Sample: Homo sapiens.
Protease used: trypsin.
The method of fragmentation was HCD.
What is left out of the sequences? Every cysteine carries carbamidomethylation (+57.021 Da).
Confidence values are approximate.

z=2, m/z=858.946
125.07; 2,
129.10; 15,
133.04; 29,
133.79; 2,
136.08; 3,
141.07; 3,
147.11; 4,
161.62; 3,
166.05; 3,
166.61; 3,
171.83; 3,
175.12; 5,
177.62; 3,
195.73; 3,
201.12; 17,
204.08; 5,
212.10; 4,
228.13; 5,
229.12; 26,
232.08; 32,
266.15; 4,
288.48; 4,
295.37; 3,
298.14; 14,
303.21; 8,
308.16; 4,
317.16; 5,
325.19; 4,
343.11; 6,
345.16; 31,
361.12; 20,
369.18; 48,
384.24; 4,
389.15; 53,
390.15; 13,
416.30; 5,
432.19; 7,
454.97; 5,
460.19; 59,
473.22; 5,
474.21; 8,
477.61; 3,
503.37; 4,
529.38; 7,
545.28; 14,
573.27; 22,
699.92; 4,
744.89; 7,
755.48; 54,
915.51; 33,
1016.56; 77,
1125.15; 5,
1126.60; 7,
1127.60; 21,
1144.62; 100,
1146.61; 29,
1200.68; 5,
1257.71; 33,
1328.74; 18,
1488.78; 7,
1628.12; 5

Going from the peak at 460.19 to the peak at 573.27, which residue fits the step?
With a residue mass of 113.08, leucine or isoleucine (L/I) matches the gap of 113.08.

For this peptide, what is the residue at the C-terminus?
K (lysine).

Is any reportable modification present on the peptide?
No, nothing to report.

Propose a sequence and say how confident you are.
  VECAIQTCPELLRK [0.99]

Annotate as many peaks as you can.
y_1-H2O 129.10
imm(C(cam)) 133.04
y_1 147.11
a_2 201.12
internal CA-CO 204.08
b_2 229.12
internal CA 232.08
y_2 303.21
internal ECA-H2O 343.11
internal CAI 345.16
internal ECA 361.12
b_3 389.15
y_3 416.30
a_4 432.19
b_4 460.19
internal CAIQ 473.22
internal ECAI 474.21
y_4 529.38
a_5 545.28
b_5 573.27
y_12 2+ 744.89
y_6 755.48
y_7 915.51
y_8 1016.56
y_9-H2O 1126.60
y_9-NH3 1127.60
y_9 1144.62
y_10 1257.71
y_11 1328.74
y_12 1488.78